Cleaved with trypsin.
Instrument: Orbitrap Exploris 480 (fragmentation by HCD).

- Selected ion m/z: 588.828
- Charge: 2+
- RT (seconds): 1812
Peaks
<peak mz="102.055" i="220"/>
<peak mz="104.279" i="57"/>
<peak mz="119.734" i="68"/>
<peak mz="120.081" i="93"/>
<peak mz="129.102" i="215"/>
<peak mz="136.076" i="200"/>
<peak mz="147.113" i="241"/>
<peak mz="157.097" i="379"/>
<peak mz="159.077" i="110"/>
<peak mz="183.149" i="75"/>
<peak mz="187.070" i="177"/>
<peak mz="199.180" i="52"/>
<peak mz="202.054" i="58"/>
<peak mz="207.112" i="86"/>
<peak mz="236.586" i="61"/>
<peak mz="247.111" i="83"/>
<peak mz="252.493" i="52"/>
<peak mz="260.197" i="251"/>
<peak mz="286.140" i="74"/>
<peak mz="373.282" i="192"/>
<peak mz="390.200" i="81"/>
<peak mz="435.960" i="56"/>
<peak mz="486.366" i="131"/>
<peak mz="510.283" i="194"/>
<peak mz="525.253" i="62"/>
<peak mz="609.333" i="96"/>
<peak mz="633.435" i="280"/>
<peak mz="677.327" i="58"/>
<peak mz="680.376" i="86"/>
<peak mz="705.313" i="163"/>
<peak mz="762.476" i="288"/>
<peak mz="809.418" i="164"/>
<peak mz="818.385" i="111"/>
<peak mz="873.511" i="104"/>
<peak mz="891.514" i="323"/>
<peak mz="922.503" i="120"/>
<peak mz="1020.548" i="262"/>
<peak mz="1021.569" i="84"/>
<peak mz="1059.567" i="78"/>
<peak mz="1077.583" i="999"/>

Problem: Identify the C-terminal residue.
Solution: Lysine, written K.

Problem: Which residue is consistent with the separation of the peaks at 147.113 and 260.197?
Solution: With a residue mass of 113.084, leucine or isoleucine (L/I) matches the gap of 113.084.

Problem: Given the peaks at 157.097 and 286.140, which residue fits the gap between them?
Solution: For a gap of 129.043, the match is glutamate (E), with residue mass 129.043.

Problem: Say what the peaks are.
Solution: 147.113 [y(1)+ +K]; 260.197 [y(2)+ +L]; 373.282 [y(3)+ +I]; 486.366 [y(4)+ +L]; 633.435 [y(5)+ +F]; 762.476 [y(6)+ +E]; 891.514 [y(7)+ +E]; 1077.583 [y(9)+ +GE]; 157.097 [b(2)+ +VG]; 286.140 [b(3)+ +E]; 873.511 [y(7)-H2O+]; 1059.567 [y(9)-H2O+]; 129.102 [a(2)+]; 159.077 [int GE-CO]; 187.070 [int GE]; 390.200 [int EFL]; 102.055 [imm E]; 120.081 [imm F]

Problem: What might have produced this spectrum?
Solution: VGEEEFLILK [99%]

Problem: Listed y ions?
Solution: y1, y2, y3, y4, y5, y6, y7 and y9.

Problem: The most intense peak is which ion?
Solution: The ion y(9)+ accounts for m/z 1077.583: the last 9 residues (GEEEFLILK), charge 1+.